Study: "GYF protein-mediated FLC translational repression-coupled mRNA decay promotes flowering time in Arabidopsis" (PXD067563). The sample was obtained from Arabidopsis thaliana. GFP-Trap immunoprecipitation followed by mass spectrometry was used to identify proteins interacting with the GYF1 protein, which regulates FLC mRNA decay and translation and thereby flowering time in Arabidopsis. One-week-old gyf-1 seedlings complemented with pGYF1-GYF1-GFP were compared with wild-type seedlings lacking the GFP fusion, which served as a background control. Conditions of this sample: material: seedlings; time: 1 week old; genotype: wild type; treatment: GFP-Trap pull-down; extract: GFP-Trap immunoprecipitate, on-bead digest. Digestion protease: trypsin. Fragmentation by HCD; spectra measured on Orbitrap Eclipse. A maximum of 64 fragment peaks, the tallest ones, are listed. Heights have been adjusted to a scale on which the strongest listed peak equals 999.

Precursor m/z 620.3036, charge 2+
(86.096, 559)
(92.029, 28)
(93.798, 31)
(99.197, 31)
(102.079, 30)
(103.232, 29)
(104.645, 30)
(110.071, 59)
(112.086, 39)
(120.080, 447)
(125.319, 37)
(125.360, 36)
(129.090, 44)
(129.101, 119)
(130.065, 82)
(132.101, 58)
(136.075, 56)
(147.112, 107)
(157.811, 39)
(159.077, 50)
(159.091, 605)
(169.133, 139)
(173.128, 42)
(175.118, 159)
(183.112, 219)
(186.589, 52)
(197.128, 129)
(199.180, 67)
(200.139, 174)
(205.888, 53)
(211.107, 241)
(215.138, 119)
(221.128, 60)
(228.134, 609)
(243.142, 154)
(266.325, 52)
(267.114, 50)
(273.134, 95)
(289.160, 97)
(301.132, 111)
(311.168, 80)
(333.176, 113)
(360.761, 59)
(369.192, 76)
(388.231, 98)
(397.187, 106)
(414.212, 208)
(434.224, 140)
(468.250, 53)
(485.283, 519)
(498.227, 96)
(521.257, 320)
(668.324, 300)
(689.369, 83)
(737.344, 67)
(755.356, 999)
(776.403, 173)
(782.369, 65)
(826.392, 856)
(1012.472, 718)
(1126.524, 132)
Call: LNWASFSTGEK (tentative); or INWASFSTGEK (tentative)
Measured neutral mass: 1238.593 Da
Explained peaks for the first candidate:
(86.096, 559) "imm L/I"
(92.029, 28) "none"
(93.798, 31) "none"
(99.197, 31) "none"
(102.079, 30) "none"
(103.232, 29) "none"
(104.645, 30) "none"
(110.071, 59) "none"
(112.086, 39) "none"
(120.080, 447) "imm F"
(125.319, 37) "none"
(125.360, 36) "none"
(129.090, 44) "none"
(129.101, 119) "y1-H2O"
(130.065, 82) "none"
(132.101, 58) "none"
(136.075, 56) "none"
(147.112, 107) "y1"
(157.811, 39) "none"
(159.077, 50) "internal AS"
(159.091, 605) "imm W"
(169.133, 139) "none"
(173.128, 42) "none"
(175.118, 159) "none"
(183.112, 219) "none"
(186.589, 52) "none"
(197.128, 129) "none"
(199.180, 67) "none"
(200.139, 174) "a2"
(205.888, 53) "none"
(211.107, 241) "b2-NH3"
(215.138, 119) "none"
(221.128, 60) "none"
(228.134, 609) "b2"
(243.142, 154) "none"
(266.325, 52) "none"
(267.114, 50) "none"
(273.134, 95) "none"
(289.160, 97) "none"
(301.132, 111) "none"
(311.168, 80) "none"
(333.176, 113) "y3"
(360.761, 59) "none"
(369.192, 76) "none"
(388.231, 98) "none"
(397.187, 106) "b3-NH3"
(414.212, 208) "b3"
(434.224, 140) "y4"
(468.250, 53) "none"
(485.283, 519) "none"
(498.227, 96) "y9-NH3++"
(521.257, 320) "y5"
(668.324, 300) "y6"
(689.369, 83) "none"
(737.344, 67) "y7-H2O"
(755.356, 999) "y7"
(776.403, 173) "none"
(782.369, 65) "none"
(826.392, 856) "y8"
(1012.472, 718) "y9"
(1126.524, 132) "y10"